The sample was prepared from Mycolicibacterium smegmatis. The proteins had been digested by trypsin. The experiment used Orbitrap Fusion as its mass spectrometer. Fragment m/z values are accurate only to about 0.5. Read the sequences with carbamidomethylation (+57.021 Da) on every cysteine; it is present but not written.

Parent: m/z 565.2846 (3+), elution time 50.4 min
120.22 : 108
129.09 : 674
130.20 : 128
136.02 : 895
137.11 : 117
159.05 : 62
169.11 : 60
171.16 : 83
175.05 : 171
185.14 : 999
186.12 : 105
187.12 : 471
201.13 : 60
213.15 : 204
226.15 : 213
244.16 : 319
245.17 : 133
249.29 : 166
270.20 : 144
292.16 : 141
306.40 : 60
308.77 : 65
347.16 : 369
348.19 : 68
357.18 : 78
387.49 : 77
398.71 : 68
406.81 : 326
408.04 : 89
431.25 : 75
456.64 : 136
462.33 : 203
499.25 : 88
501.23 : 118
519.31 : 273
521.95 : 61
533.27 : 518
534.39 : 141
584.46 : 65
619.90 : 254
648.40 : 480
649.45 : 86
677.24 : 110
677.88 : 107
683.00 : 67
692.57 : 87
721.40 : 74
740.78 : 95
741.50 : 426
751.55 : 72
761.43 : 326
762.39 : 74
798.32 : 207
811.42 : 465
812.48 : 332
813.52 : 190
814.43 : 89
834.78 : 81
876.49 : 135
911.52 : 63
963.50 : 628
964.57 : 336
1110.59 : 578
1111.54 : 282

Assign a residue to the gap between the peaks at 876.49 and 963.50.
The separation is 87.01, consistent with serine (S) at residue mass 87.03.

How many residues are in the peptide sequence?
It contains 16 residues.

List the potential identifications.
1. VLGADKFSDLDADTAR (99%)

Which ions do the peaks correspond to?
120.22 -> F immonium, 171.16 -> b4^2, 175.05 -> y1, 185.14 -> a2, 213.15 -> b2, 270.20 -> b3, 347.16 -> y3, 462.33 -> y4, 533.27 -> y5, 534.39 -> y5 isotope, 584.46 -> b6, 619.90 -> y11^2, 648.40 -> y6, 649.45 -> y6 isotope, 677.24 -> y12^2, 741.50 -> y14^2, 751.55 -> b15-18^2, 761.43 -> y7, 762.39 -> y7 isotope, 798.32 -> y15^2, 876.49 -> y8, 963.50 -> y9, 964.57 -> y9 isotope, 1110.59 -> y10, 1111.54 -> y10 isotope

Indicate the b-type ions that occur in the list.
b2, b3, b4 and b6.

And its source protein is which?
Broad-specificity linear acyl-CoA dehydrogenase FadE5 (fadE5, Q3L887), residues 24 to 39.

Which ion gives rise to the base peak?
m/z: 185.14 | Ion: a2 | Description: the first 2 residues (VL), charge 1+, minus CO